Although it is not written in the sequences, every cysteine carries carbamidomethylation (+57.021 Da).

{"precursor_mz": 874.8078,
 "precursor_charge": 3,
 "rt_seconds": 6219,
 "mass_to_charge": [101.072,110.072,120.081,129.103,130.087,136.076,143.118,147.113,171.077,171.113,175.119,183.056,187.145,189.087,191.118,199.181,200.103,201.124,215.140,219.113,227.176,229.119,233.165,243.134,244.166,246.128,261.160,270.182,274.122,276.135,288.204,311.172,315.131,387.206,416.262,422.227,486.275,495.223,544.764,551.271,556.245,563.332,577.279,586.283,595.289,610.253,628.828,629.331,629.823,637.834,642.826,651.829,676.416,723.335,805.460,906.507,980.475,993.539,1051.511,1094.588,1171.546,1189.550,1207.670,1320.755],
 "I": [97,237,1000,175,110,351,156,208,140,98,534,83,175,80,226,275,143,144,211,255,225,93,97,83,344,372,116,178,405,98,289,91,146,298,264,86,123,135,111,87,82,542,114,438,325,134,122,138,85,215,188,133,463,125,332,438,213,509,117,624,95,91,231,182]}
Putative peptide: FASTM[Oxidation]VHALNTILLTSTELFQLR [high, 99%]
Elemental formula: C118H192N30O35S
Monoisotopic mass: 2621.3887 Da
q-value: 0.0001
Observed mass: 2621.402 Da
Stretches of unproven order: F1-A2, S3-N10
Fragment ions: 101.07 (imm. Q) | 110.07 (imm. H) | 120.08 (imm. F) | 171.08 (int. ST-H2O) | 175.12 (y1) | 187.15 (int. TI-CO) | 189.09 (int. ST) | 191.12 (a2) | 199.18 (int. IL-CO) | 215.14 (int. TI) | 219.11 (b2) | 227.18 (int. IL) | 233.17 (int. LF-CO) | 243.13 (int. EL) | 261.16 (int. LF) | 276.14 (int. FQ) | 288.20 (y2) | 416.26 (y3) | 544.76 (b10 2+) | 563.33 (y4) | 586.28 (b11-H2O 2+) | 595.29 (b11 2+) | 642.83 (b12-H2O 2+) | 651.83 (b12 2+) | 676.42 (y5) | 805.46 (y6) | 906.51 (y7) | 993.54 (y8) | 1094.59 (y9) | 1207.67 (y10) | 1320.76 (y11)

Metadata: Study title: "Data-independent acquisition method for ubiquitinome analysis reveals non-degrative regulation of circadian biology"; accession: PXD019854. The sample material stems from Homo sapiens. The sample: strain: U2OS; material: cells; treatment: MG132 (proteasome inhibitor); dose: 10 µM; time: 4 h; medium: DMEM with 10% fetal bovine serum; extract: diGly (K-ε-GG) antibody enrichment; fraction: pool P1. The protein sample was treated with trypsin for digestion. Instrument used: Q Exactive. Fragmentation used: HCD.